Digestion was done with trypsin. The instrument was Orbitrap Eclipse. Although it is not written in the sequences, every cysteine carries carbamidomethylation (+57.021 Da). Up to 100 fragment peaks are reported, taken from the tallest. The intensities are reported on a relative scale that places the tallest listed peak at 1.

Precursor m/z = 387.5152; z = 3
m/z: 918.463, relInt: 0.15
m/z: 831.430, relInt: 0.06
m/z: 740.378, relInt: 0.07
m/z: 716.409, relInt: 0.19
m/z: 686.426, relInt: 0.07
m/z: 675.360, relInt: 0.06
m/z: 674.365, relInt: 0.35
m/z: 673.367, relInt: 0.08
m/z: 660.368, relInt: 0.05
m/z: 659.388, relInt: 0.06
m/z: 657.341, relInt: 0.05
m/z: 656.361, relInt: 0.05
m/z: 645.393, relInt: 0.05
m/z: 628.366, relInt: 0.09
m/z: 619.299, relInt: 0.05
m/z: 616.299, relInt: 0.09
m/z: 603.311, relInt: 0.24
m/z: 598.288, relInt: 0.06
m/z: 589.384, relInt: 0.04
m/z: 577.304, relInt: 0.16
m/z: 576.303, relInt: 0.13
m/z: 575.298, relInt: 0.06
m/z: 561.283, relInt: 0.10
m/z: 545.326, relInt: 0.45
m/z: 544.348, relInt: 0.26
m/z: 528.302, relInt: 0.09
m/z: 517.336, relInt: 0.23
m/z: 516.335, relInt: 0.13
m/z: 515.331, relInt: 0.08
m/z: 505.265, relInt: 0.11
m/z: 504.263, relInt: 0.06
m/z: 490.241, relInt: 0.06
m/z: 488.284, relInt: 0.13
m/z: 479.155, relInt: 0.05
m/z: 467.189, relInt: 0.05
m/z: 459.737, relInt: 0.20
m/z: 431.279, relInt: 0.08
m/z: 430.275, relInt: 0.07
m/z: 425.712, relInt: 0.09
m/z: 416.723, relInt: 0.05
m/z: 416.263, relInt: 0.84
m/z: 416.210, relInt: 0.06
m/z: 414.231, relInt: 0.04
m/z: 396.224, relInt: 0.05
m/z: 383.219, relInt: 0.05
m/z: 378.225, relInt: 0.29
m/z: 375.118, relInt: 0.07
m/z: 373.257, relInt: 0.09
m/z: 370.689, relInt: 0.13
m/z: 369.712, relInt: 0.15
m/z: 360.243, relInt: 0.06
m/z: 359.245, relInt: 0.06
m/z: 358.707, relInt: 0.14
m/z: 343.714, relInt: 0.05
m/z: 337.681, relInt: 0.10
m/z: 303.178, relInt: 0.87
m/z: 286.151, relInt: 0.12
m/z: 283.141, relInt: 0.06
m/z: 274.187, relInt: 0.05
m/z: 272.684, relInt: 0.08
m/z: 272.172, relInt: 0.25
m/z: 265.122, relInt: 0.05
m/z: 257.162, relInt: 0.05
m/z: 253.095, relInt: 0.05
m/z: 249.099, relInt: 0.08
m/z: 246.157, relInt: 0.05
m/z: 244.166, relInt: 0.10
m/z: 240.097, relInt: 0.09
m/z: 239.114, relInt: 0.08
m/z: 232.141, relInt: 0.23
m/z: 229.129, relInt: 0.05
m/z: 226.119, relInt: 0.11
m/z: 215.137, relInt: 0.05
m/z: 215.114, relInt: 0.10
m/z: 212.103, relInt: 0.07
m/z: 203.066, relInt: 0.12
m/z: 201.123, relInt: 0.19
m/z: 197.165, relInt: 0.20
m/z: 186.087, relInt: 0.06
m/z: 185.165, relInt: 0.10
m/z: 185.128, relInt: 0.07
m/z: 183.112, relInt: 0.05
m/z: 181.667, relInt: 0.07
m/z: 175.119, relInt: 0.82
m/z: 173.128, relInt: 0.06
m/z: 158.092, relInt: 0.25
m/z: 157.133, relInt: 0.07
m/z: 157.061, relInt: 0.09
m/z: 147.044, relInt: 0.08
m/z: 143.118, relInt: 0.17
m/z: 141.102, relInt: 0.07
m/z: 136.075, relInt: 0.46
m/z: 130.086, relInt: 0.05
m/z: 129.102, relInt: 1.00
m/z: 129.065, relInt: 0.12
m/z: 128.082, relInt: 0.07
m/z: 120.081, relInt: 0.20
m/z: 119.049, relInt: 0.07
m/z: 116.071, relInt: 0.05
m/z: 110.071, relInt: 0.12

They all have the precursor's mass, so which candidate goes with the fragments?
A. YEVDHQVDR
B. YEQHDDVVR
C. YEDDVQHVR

B
Matching b and y ions: 1 for A, 7 for B and 2 for C.

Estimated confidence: confident
Labelled peaks: 175.119 -> y1 | 274.187 -> y2 | 373.257 -> y3 | 488.284 -> y4 | 603.311 -> y5 | 740.378 -> y6 | 370.689 -> y6++ | 158.092 -> y1-NH3 | 257.162 -> y2-NH3 | 425.712 -> y7-H2O++ | 265.122 -> a2 | 110.071 -> imm(H) | 136.075 -> imm(Y)
Apparently also in the isolation window: KISDGDKLAGR (3+, m/z 387.22): 232.141 -> y2 | 303.178 -> y3 | 416.263 -> y4 | 616.299 -> b6 | 659.388 -> y6 | 716.409 -> y7 | 831.430 -> y8 | 918.463 -> y9